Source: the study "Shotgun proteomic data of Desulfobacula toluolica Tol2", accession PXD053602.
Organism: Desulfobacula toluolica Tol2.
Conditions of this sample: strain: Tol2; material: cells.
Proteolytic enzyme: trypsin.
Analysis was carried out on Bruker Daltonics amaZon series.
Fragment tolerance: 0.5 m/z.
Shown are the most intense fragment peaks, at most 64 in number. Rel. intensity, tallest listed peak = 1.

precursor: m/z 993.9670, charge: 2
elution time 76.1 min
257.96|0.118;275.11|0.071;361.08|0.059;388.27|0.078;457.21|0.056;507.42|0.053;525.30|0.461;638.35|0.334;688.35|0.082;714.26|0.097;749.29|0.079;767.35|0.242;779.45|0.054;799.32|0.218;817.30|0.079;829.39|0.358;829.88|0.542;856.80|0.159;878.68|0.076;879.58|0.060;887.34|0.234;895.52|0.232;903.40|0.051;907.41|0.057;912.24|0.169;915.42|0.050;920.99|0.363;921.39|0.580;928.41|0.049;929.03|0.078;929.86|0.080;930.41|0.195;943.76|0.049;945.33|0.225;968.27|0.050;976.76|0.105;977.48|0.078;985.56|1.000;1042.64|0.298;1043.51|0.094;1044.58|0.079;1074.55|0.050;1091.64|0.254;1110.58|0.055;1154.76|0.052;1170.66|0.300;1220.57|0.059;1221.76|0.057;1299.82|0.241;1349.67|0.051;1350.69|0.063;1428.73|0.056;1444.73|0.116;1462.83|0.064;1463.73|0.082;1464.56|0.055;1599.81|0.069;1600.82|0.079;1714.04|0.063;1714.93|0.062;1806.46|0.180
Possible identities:
1. LTDTEQEQFQELHLQK: secure
Mods: none
Chemical formula: C86H135N23O31
Calculated mass: 1985.9694 Da
Share of listed intensity explained: 56%
Protein: FwdE2: formlmethanofuran dehydrogenase, subunit E (fwdE2, K0NCV6)
Taxon: Desulfobacula toluolica
Neutral mass: 1985.919 Da
Assigned peaks: y2 = 275.11 | y3 = 388.27 | y4-18 = 507.42 | y4 = 525.30 | y5 = 638.35 | b6 = 688.35 | y11^2 = 714.26 | y6-18 = 749.29 | y6 = 767.35 | b7-18 = 799.32 | b7 = 817.30 | y13^2 = 829.88 | b14^2 = 856.80 | y14^2 = 887.34 | y7 = 895.52 | b15^2 = 921.39 | b8-17 = 928.41 | b8 = 945.33 | y8 = 1042.64 | y8 iso1 = 1043.51 | b9-18 = 1074.55 | y9 = 1170.66 | b10 = 1220.57 | b10 iso1 = 1221.76 | y10 = 1299.82 | b11 = 1349.67 | b12-18 = 1444.73 | b12 = 1462.83 | b13 = 1599.81 | b13 iso1 = 1600.82